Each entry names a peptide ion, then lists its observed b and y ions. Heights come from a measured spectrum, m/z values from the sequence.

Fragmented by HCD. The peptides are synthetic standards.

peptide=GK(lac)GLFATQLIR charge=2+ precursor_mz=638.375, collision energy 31
175.12,30% (y1)
258.14,42% (b2)
288.20,7% (y2)
315.17,84% (b3)
315.70,1% (y5^2)
401.29,10% (y3)
424.75,1% (y7^2)
428.25,7% (b4)
481.30,1% (y8^2)
529.35,9% (y4)
575.32,4% (b5)
609.86,1% (y10^2)
630.39,23% (y5)
701.43,41% (y6)
747.40,1% (b7)
848.50,90% (y7)
961.58,21% (y8)
1018.60,100% (y9)

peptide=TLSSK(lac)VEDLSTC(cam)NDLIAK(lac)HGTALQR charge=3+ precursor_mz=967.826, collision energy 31
175.12,60% (y1)
215.14,63% (b2)
302.17,36% (b3)
303.18,21% (y2)
409.22,19% (b7^2)
416.26,7% (y3)
487.30,11% (y4)
491.78,3% (y8^2)
527.29,39% (y9^2)
583.84,1% (y10^2)
588.35,16% (y5)
640.38,11% (y11^2)
645.37,75% (y6)
688.39,7% (b6)
754.91,7% (y13^2)
782.43,100% (y7)
811.86,4% (b14^2)
834.93,7% (y14^2)
924.95,6% (b16^2)
928.97,7% (y16^2)
932.46,3% (b8)
982.54,35% (y8)
1053.58,82% (y9)
1129.05,4% (b19^2)
1132.57,1% (b10)
1166.66,17% (y10)
1257.14,2% (y21^2)
1279.75,21% (y11)
1364.18,1% (b24^2)
1394.78,14% (y12)
1508.82,13% (y13)
1735.81,5% (b15)

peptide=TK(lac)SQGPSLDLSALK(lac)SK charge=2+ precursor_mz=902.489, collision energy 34
147.11,15% (y1)
234.14,25% (y2)
302.17,100% (b2)
389.20,41% (b3)
434.26,41% (y3)
547.34,25% (y4)
574.28,9% (b5)
615.85,6% (y11^2)
618.38,18% (y5)
705.41,36% (y6)
818.50,26% (y7)
933.53,33% (y8)
1046.61,11% (y9)
1133.64,8% (y10)
1230.69,45% (y11)
1287.72,72% (y12)
1502.81,43% (y14)

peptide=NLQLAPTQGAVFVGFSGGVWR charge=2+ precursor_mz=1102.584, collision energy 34
175.12,12% (y1)
228.13,16% (b2)
356.19,53% (b3)
361.20,4% (y2)
469.28,15% (b4)
540.31,4% (b5)
574.31,5% (y5)
661.34,6% (y6)
808.41,3% (y7)
865.43,29% (y8)
964.50,13% (y9)
1111.57,25% (y10)
1210.64,12% (y11)
1281.67,5% (y12)
1338.70,26% (y13)
1466.75,7% (y14)
1567.80,3% (y15)
1664.85,100% (y16)
1735.89,21% (y17)
1848.98,7% (y18)

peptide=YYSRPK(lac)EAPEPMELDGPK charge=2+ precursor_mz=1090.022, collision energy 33
147.11,10% (y1)
244.17,29% (y2)
301.19,100% (y3)
327.13,4% (b2)
416.21,20% (y4)
529.30,13% (y5)
570.27,12% (b4)
647.31,2% (b10^2)
658.34,6% (y6)
805.39,3% (y14^2)
867.44,3% (b6)
886.43,24% (y8)
996.48,15% (b7)
1067.52,14% (b8)
1112.53,8% (y10)
1183.57,8% (y11)
1293.61,36% (b10)
1312.61,3% (y12)
1521.70,5% (b12)
1609.78,4% (y14)
1650.75,16% (b13)
1878.86,31% (b15)
1935.88,8% (b16)

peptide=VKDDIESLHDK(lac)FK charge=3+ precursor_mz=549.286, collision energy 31
147.11,100% (y1)
228.17,21% (b2)
294.18,23% (y2)
305.17,5% (y4^2)
350.68,2% (b6^2)
373.70,25% (y5^2)
394.20,7% (b7^2)
458.22,6% (b4)
473.75,20% (y7^2)
494.30,27% (y3)
538.27,15% (y8^2)
576.78,2% (b10^2)
594.82,32% (y9^2)
609.32,29% (y4)
652.33,28% (y10^2)
676.84,7% (b11^2)
709.84,99% (y11^2)
746.38,56% (y5)
773.89,47% (y12^2)
787.38,4% (b7)
859.47,7% (y6)
946.50,42% (y7)
1075.54,24% (y8)
1188.63,2% (y9)

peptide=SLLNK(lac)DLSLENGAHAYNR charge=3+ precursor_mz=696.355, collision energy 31
175.12,75% (y1)
201.12,100% (b2)
289.16,16% (y2)
314.21,16% (b3)
330.66,10% (y5^2)
366.18,7% (y6^2)
372.20,43% (b6^2)
394.69,8% (y7^2)
428.25,16% (b4)
452.23,37% (y3)
516.24,16% (y9^2)
523.26,25% (y4)
572.78,32% (y10^2)
616.29,33% (y11^2)
628.37,11% (b5)
650.34,3% (b11^2)
660.32,60% (y5)
672.84,13% (y12^2)
678.85,4% (b12^2)
730.35,23% (y13^2)
731.36,26% (y6)
743.39,99% (b6)
788.38,10% (y7)
830.41,16% (y14^2)
856.48,5% (b7)
887.43,9% (y15^2)
902.42,13% (y8)
956.97,3% (b17^2)
1000.51,5% (y17^2)
1031.47,9% (y9)
1144.55,12% (y10)
1231.58,30% (y11)
1344.67,1% (y12)
1459.69,1% (y13)

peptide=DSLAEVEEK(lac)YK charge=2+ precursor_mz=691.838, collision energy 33
147.11,18% (y1)
203.07,30% (b2)
310.18,24% (y2)
316.15,43% (b3)
387.19,20% (b4)
510.29,36% (y3)
516.23,9% (b5)
537.25,2% (b9^2)
615.30,2% (b6)
639.33,35% (y4)
768.38,59% (y5)
867.45,73% (y6)
996.49,81% (y7)
1067.53,100% (y8)
1180.61,8% (y9)